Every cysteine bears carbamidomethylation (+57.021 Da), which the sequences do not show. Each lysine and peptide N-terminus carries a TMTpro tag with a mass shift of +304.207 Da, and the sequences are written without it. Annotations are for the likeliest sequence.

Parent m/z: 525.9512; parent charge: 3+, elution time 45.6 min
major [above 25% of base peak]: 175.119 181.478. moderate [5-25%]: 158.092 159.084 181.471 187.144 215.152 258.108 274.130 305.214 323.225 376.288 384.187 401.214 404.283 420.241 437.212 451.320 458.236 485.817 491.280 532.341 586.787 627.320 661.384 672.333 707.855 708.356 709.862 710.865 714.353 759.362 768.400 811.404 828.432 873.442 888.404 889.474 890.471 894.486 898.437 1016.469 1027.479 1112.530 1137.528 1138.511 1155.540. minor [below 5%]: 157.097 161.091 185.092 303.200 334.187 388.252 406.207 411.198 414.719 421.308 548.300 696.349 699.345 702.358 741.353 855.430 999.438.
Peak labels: 175.12 = y1 +R | 401.21 = y3 +PE | 828.43 = y7 | 414.72 = y7++ | 458.24 = y8++ +S | 586.79 = y10++ +QE | 404.28 = b1 +V | 532.34 = b2 +Q | 661.38 = b3 +E | 158.09 = y1-NH3 | 384.19 = y3-NH3 | 627.32 = y5-NH3 | 714.35 = y6-NH3 | 811.40 = y7-NH3 | 406.21 = y7-NH3++ | 898.44 = y8-NH3 | 1027.48 = y9-NH3 | 1155.54 = y10-NH3 | 376.29 = a1 | 305.21 = tag ion
What it could be:
* VQESPSSRPER: 99%
Calculated monoisotopic mass: 1574.8337 Da
Precursor error: -1.2 ppm
Explained intensity: 41%
Backbone bonds with an ion: 6 of 10
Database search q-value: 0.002
Observed mass: 1574.832 Da
Order not shown by the fragments: P5-R8, P9-E10

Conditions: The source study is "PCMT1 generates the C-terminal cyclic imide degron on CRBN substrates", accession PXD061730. Organisms in this study: Homo sapiens and Mus musculus. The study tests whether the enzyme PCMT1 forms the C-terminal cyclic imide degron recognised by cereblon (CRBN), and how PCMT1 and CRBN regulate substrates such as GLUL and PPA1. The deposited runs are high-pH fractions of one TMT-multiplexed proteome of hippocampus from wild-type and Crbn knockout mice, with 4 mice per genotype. Recorded for this sample: run type: fraction series; material: hippocampus; tmt channels: wild type and Crbn knockout mice (4 each); fraction: 10. Proteins were proteolysed with trypsin. The spectra come from Orbitrap Eclipse, and fragmentation was by HCD.